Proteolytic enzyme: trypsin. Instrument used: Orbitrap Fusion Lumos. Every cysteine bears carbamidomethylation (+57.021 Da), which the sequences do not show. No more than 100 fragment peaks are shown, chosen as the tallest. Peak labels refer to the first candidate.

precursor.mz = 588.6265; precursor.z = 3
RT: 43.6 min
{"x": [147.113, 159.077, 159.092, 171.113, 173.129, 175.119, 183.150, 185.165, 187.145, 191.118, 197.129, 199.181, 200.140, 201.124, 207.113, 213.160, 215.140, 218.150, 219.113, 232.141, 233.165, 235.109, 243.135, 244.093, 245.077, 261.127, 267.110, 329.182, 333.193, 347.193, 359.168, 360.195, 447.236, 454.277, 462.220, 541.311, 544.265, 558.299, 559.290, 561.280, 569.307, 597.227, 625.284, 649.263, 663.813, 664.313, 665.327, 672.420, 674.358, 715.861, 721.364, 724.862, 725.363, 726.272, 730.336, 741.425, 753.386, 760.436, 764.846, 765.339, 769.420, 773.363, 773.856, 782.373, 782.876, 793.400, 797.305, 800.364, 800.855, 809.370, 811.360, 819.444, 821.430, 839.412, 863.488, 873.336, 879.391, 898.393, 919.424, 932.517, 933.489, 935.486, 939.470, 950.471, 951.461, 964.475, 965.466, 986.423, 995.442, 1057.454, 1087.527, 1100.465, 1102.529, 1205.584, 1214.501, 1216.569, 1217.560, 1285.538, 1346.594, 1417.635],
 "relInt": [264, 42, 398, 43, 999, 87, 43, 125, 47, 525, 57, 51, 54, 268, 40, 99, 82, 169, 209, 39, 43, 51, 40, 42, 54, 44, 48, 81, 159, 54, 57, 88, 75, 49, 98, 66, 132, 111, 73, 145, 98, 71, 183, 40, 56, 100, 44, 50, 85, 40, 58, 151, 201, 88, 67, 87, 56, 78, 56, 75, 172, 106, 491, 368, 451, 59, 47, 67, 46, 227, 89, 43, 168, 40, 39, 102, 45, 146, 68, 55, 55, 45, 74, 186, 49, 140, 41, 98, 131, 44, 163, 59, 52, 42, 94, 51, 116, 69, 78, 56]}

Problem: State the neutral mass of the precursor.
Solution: 1762.858 Da, which is the difference m/z − 1.00728 multiplied by 3.

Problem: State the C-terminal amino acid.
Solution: Lysine, written K.

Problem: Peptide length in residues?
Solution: The peptide is 15 residues long.

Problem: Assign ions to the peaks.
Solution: 147.113 -> y1 +K, 218.150 -> y2 +A, 347.193 -> y3 +E, 462.220 -> y4 +D, 625.284 -> y5 +Y, 811.360 -> y6 +W, 898.393 -> y7 +S, 995.442 -> y8 +P, 1205.584 -> y10 +PL, 724.862 -> y12++ +SR, 782.373 -> y13++ +D, 201.124 -> b2 +SL, 559.290 -> b5 +DSR, 769.420 -> b7 +PL, 773.856 -> b13++, 809.370 -> b14++ +A, 200.140 -> y2-H2O, 329.182 -> y3-H2O, 715.861 -> y12-H2O++, 773.363 -> y13-H2O++, 935.486 -> b9-H2O, 173.129 -> a2, 741.425 -> a7, 245.077 -> int. DE, 359.168 -> int. DSR, 454.277 -> int. SRPL, 649.263 -> int. PSWYD, 159.092 -> immonium W, 725.363 -> y12++ isotope, 782.876 -> y13++ isotope

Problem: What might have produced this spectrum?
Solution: SLDSRPLPSWYDEAK
Assignment confidence: 99%